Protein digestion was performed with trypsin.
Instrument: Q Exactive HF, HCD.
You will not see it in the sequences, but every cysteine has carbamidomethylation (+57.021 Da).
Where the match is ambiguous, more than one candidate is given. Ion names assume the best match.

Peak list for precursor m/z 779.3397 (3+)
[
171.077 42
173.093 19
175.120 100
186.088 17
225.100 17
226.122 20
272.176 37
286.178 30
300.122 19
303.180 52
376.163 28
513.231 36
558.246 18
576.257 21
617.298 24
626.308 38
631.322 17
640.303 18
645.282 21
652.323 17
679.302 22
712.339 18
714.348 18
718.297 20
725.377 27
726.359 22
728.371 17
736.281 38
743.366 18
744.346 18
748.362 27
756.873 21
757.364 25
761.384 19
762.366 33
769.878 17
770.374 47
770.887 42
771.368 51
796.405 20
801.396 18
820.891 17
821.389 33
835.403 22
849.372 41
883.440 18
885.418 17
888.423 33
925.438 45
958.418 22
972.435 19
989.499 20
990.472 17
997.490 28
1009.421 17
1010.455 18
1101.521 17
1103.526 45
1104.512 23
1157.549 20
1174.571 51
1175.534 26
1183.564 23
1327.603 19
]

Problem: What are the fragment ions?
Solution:
225.100 → b2
376.163 → y3
513.231 → y4
626.308 → y5
725.377 → y6
736.281 → b6
796.405 → y7
849.372 → b7
883.440 → y8
997.490 → y9
1183.564 → y11
1327.603 → y13

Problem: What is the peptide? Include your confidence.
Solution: HSSYTCICGSGENSAVLHYGH
Match confidence: 0.99